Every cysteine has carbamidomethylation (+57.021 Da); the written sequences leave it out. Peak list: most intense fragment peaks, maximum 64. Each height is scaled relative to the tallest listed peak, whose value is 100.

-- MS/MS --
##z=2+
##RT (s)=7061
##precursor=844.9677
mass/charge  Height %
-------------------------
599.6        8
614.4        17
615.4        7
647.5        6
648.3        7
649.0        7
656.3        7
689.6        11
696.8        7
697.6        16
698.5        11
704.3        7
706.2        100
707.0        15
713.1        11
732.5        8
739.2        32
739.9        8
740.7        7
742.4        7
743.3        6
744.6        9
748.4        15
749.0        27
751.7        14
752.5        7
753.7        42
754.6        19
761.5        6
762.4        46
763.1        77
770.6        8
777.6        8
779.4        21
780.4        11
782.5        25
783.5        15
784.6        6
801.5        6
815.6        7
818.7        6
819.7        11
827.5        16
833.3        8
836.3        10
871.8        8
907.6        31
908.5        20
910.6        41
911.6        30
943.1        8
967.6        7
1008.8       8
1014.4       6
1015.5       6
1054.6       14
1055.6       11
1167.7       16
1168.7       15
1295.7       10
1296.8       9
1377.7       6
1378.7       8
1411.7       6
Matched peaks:
779.4: y7+
907.6: y8+
1377.7: y13+
689.6: y13++
739.2: y14++
782.5: b8+
910.6: b9+
967.6: b10+
1054.6: b11+
1167.7: b12+
1295.7: b13+
706.2: b14++
704.3: y6-H2O+
762.4: b15++ or y7-NH3+
836.3: precursor-H2O++
780.4: y7+ isotope
783.5: b8+ isotope
908.5: y8+ isotope
911.6: b9+ isotope
1055.6: b11+ isotope
1296.8: b13+ isotope
Peptide: VIVGGKDIQGSLQDIF (prob. 99%)
Modified residues: none | Error: +3.8 ppm | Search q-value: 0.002 | Neutral mass: 1687.921 Da | Stretches of unproven order: V1-I2, G4-I8, I15-F16

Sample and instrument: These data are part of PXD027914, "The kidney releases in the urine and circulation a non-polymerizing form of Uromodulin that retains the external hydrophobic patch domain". The sample derives from Homo sapiens. Conditions of this sample: method: Orbitrap Fusion Lumos, chymotrypsin digest, CID. Proteolysis: chymotrypsin. How were the ions fragmented? By CID. Expect fragment mass errors of up to 0.5 m/z.